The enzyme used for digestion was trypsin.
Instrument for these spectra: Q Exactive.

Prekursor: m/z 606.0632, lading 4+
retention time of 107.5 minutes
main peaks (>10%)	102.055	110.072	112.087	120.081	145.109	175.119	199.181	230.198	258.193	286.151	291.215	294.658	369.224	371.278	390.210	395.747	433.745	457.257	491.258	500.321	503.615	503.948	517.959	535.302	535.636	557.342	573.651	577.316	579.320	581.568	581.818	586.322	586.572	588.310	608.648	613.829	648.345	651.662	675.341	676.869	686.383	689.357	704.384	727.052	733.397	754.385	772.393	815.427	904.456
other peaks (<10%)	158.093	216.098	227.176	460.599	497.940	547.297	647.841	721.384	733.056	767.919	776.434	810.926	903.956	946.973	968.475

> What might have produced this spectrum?
[+144.1021]-LLEGEEERLRLS[+79.9663]PSPTSQR
ID confidence: 0.99

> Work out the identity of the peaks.
- 175.119: y1
- 390.210: y3
- 491.258: y4
- 588.310: y5
- 294.658: y5^2+
- 675.341: y6
- 772.393: y7
- 258.193: b1
- 371.278: b2
- 500.321: b3
- 557.342: b4
- 686.383: b5
- 815.427: b6
- 457.257: b10^3+
- 158.093: y1-17
- 286.151: y2-17
- 754.385: y7-18
- 676.869: b10-17^2+
- 776.434: b12-98^2+
- 230.198: a1
- 581.568: prec-98^4+
- 216.098: internal SQ
- 102.055: immonium E
- 112.087: immonium R-17
- 145.109: intact tag
- 581.818: prec-98^4+ 13C

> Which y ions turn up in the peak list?
y1, y3, y4, y5, y6 and y7.